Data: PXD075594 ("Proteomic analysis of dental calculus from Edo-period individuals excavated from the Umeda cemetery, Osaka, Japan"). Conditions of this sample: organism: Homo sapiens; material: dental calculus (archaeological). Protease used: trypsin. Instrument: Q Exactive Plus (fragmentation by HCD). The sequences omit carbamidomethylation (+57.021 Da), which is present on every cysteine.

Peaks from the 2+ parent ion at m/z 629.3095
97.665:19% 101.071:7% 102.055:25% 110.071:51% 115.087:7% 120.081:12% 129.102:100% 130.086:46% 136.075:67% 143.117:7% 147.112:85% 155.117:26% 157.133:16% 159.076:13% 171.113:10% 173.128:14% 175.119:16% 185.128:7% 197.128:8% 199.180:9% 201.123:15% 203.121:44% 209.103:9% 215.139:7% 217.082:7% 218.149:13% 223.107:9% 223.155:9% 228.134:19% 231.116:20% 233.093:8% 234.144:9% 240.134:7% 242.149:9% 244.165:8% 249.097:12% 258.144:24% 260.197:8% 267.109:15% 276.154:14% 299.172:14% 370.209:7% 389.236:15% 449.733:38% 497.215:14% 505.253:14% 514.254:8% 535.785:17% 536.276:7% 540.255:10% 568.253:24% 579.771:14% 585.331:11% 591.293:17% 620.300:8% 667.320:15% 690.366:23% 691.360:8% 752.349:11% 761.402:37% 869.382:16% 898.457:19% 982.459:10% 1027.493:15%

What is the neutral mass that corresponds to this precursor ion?
In daltons, 1256.604, from (m/z − 1.00728) × 2.

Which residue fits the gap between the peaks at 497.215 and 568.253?
They sit 71.038 apart, and that matches alanine (A) (residue mass 71.037).

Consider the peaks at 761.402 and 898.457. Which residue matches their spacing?
The match is histidine (H): gap 137.055, residue mass 137.059.

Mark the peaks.
147.11 (y1+ +K), 276.15 (y2+ +E), 389.24 (y3+ +L), 591.29 (y5+ +SD), 690.37 (y6+ +V), 761.40 (y7+ +A), 898.46 (y8+ +H), 449.73 (y8++), 1027.49 (y9+ +E), 514.25 (y9++), 579.77 (y10++ +M), 231.12 (b2+ +VM), 497.22 (b4+ +EH), 568.25 (b5+ +A), 667.32 (b6+ +V), 869.38 (b8+ +SD), 982.46 (b9+ +L), 129.10 (y1-H2O+), 130.09 (y1-NH3+), 258.14 (y2-H2O+), 505.25 (y9-H2O++), 203.12 (a2+), 540.26 (a5+), 620.30 (prec-H2O++), 143.12 (internal AV-CO), 171.11 (internal AV), 209.10 (internal HA), 249.10 (internal EH-H2O), 267.11 (internal EH), 102.06 (E immonium), 110.07 (H immonium)

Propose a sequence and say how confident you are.
VMEHAVSDLEK 99%

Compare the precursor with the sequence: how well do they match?
-2.1 ppm, based on a calculated m/z of 629.3108.